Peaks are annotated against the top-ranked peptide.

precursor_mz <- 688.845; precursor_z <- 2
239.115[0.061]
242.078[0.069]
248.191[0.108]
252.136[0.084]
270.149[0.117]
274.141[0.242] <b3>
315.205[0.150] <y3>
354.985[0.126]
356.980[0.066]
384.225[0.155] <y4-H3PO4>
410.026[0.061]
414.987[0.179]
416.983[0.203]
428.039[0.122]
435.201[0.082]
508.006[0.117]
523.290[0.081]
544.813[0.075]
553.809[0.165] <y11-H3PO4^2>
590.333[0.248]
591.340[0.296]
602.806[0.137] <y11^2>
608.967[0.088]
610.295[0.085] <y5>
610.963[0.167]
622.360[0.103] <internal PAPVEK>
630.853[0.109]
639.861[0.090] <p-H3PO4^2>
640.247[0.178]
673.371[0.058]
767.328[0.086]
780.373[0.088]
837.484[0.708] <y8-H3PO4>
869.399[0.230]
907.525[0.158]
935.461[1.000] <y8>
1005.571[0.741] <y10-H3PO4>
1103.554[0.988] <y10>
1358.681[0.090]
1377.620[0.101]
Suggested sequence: TATPAPVEKS[Phospho]PAK (almost certain, 99%)
Molecular formula: C57H98N15O22P; Calculated monoisotopic mass: 1375.6748 Da; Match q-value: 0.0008; Protein's organism: Homo sapiens; Specificity: one end was not made by the enzyme

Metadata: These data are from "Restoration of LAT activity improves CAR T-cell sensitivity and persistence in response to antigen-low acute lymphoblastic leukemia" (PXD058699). The sample derives from Homo sapiens. Proteolysis was carried out with trypsin. The data come from Q Exactive HF-X. These are deconvoluted peaks, so an ion of higher charge, the precursor included, can appear at its 1+ m/z.